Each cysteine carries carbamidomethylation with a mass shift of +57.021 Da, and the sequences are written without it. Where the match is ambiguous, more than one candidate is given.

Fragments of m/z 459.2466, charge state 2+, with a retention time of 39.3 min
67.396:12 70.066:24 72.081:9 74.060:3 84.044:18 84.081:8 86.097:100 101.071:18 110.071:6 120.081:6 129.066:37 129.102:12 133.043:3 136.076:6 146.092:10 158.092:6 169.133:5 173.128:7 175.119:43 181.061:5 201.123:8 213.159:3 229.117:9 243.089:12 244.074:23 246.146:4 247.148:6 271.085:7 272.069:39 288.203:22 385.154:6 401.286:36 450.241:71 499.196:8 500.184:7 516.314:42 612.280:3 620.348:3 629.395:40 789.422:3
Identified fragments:
imm. Q-NH3: 84.044
imm. L/I: 86.097
a1: 101.071
imm. C(cam): 133.043
y1-NH3: 158.092
y1: 175.119
internal LD-CO: 201.123
internal LD: 229.117
b2-H2O: 271.085
b2-NH3: 272.069
y2: 288.203
b3-NH3: 385.154
y3: 401.286
precursor-H2O++: 450.241
b4-H2O: 499.196
b4-NH3: 500.184
y4: 516.314
b5-H2O: 612.280
y5: 629.395
y6: 789.422
What it could be:
#1 QCLDLLR (confidence 0.99)
Modifications: only the fixed ones
Formula: C38H68N12O12S
Theoretical neutral mass: 916.4800 Da
Mass error: -1.5 ppm
Cleavages seen: 6 of 6
From protein: Eukaryotic translation initiation factor 3 subunit A (EIF3A, Q14152)
Residues: 159-165
Organism: Homo sapiens

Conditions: Sample from Homo sapiens. Sample conditions: strain: M9-ENL1; material: cell lysate; extract: neutravidin pull-down with biotinylated micheliolide probe. Digested with trypsin. The instrument in this experiment was Q Exactive Plus; ions were fragmented by HCD.